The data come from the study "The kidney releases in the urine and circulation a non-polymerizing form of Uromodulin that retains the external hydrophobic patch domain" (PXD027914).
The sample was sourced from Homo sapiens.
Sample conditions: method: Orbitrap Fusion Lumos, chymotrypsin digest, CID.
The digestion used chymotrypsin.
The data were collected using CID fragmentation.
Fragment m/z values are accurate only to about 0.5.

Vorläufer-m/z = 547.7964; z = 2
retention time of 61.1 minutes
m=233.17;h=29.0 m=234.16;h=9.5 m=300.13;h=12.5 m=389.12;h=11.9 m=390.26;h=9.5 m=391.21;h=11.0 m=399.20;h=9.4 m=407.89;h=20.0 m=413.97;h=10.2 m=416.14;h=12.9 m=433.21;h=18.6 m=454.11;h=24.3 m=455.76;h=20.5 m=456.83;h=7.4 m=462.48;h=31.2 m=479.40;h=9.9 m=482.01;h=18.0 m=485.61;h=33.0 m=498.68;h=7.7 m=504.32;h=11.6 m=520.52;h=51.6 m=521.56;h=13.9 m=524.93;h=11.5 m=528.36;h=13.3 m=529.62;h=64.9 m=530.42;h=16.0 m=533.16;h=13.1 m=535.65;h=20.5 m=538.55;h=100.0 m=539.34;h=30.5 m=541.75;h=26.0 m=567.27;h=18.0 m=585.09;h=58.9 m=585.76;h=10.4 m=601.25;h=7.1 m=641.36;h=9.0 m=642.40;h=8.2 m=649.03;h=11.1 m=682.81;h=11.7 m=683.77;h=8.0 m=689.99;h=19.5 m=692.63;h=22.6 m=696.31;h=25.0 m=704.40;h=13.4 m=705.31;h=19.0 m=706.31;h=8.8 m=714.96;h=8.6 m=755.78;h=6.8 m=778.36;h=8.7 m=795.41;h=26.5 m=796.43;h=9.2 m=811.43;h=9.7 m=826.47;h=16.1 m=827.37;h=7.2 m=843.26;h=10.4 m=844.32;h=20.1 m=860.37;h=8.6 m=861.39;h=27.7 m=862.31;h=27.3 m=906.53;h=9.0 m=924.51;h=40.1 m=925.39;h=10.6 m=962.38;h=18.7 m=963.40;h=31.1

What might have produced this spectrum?
AVEVEIHAGGL
Certainty: 99%

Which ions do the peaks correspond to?
300.13 b3, 399.20 b4, 454.11 y5, 528.36 b5, 538.55 p-H2O++, 567.27 y6, 641.36 b6, 696.31 y7, 778.36 b7, 795.41 y8, 796.43 y8 isotope, 924.51 y9, 925.39 y9 isotope, 963.40 b10

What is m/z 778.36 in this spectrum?
m/z 778.36: b7, the first 7 residues (AVEVEIH), charge 1+.

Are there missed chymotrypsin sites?
Zero.

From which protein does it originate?
Monocyte differentiation antigen CD14 (CD14, P08571), residues 54 to 64.

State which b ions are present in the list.
b3, b4, b5, b6, b7 and b10.